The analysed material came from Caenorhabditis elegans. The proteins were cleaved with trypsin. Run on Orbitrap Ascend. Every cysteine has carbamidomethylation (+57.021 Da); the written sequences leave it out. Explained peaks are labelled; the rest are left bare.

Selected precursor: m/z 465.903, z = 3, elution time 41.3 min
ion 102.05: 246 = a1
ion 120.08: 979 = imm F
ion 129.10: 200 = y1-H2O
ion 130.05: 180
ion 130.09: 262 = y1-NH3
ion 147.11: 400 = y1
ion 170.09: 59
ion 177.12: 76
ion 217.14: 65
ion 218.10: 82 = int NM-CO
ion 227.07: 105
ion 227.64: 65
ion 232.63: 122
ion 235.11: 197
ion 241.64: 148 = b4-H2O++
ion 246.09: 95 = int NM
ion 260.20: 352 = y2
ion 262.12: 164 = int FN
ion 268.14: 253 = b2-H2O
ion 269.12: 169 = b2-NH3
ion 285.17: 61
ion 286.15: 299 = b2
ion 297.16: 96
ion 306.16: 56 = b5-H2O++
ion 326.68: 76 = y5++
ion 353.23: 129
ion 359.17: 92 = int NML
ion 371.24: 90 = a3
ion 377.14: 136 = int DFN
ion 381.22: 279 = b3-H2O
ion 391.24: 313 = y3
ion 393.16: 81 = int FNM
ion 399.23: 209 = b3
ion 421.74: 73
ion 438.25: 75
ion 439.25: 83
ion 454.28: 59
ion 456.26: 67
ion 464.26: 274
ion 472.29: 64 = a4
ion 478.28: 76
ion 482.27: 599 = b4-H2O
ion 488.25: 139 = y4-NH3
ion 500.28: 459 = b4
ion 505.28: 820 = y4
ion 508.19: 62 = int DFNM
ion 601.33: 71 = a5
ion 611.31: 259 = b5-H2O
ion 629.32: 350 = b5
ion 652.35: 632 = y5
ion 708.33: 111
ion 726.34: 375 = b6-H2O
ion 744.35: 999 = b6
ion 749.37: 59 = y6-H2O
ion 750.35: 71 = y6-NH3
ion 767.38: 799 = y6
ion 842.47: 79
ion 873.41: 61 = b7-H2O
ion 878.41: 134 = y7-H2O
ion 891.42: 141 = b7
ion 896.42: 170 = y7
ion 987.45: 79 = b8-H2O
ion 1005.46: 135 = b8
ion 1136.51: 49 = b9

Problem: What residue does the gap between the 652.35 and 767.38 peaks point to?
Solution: The peaks are 115.03 apart, matching aspartate (D) with residue mass 115.03.

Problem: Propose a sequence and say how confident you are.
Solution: ERITEDFNMLK (very high)

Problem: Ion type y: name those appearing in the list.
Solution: y1, y2, y3, y4, y5, y6 and y7.